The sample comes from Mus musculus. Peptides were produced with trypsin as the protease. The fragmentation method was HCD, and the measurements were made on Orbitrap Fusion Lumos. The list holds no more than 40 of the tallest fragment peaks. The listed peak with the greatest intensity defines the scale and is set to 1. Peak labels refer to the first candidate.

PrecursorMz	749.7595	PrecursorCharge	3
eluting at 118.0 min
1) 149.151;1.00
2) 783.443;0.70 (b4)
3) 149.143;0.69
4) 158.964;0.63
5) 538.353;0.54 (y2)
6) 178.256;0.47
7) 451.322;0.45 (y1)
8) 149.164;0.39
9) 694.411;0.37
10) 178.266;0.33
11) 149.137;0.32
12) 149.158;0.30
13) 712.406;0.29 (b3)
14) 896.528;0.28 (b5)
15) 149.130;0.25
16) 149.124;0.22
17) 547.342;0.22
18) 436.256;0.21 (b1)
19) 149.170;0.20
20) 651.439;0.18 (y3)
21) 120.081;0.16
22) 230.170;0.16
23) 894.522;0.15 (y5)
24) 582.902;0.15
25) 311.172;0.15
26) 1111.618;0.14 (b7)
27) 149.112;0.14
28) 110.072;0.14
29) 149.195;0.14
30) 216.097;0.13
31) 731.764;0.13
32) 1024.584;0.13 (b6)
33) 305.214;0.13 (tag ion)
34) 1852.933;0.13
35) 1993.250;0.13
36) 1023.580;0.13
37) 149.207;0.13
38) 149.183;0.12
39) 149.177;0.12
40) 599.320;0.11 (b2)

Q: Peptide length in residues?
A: It contains 14 residues.

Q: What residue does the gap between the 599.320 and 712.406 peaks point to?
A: The gap equals 113.086 and corresponds to leucine or isoleucine (L/I), which has a residue mass of 113.084.

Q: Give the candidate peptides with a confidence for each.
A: (tmtpro)-MYLALQSLEQDLSK(tmtpro)
Est. probability: 0.99
Other possibilities: nothing close

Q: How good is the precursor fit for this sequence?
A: Calc. m/z 749.7565, error +4.0 ppm.

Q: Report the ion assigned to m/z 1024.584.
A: m/z 1024.584 is labelled b6, which refers to the first 6 residues (MYLALQ), charge 1+.